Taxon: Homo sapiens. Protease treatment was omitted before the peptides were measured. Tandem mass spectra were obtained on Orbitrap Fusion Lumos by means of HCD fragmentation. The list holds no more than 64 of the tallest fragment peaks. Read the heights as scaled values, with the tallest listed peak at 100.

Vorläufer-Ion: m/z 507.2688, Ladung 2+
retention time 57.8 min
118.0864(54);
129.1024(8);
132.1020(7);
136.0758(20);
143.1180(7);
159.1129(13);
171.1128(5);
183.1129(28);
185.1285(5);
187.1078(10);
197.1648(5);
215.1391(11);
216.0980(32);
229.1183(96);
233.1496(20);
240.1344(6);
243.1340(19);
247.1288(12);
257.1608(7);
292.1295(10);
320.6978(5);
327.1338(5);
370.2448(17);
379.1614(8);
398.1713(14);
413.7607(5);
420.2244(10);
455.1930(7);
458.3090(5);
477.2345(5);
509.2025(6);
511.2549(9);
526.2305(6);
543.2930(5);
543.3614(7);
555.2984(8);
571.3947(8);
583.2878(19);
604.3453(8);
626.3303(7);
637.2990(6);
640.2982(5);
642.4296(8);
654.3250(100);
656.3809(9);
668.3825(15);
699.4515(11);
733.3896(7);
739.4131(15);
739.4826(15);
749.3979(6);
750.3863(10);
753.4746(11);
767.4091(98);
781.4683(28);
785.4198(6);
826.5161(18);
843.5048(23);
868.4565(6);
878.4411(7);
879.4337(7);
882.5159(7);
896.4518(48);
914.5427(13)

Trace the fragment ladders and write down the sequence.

The 2+ precursor ion, m/z 507.2688, has neutral mass 1012.523 Da.

We read the b series from the N-terminus, starting from a proton (1.007):
b2 257.1608: +256.1535 = perhaps K + Q (order unknown)
b3 420.2244: +163.0636 = Y
b4 583.2878: +163.0634 = Y
b5 654.3250: +71.0372 = A
b6 767.4091: +113.0841 = L/I
b7 896.4518: +129.0427 = E
(MH+ - H2O) less the final b ion: 99.07 = V

The steps fix [256.1535]YYALEV, where a mass stands for residues that they leave open. L stands for leucine or isoleucine, which have the same mass.

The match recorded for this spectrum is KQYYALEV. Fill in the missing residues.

KQ weighs 256.154, for the gap of 256.1535.
The whole peptide comes to 1012.523 Da, against 1012.523 measured.

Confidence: 99%
Ion assignments: 118.0864 [y1] | 136.0758 [imm. Y] | 185.1285 [int. AL] | 215.1391 [int. LE-CO] | 229.1183 [y2-H2O] | 240.1344 [b2-NH3] | 243.1340 [int. LE] | 247.1288 [y2] | 257.1608 [b2] | 292.1295 [int. QY] | 327.1338 [int. YY] | 398.1713 [int. YYA] | 420.2244 [b3] | 455.1930 [int. QYY] | 477.2345 [int. YALE] | 511.2549 [int. YYAL] | 526.2305 [int. QYYA] | 583.2878 [b4] | 626.3303 [a5] | 637.2990 [b5-NH3] | 654.3250 [b5] | 739.4131 [a6] | 749.3979 [b6-H2O] | 750.3863 [b6-NH3] | 767.4091 [b6] | 868.4565 [a7] | 878.4411 [b7-H2O] | 879.4337 [b7-NH3] | 896.4518 [b7]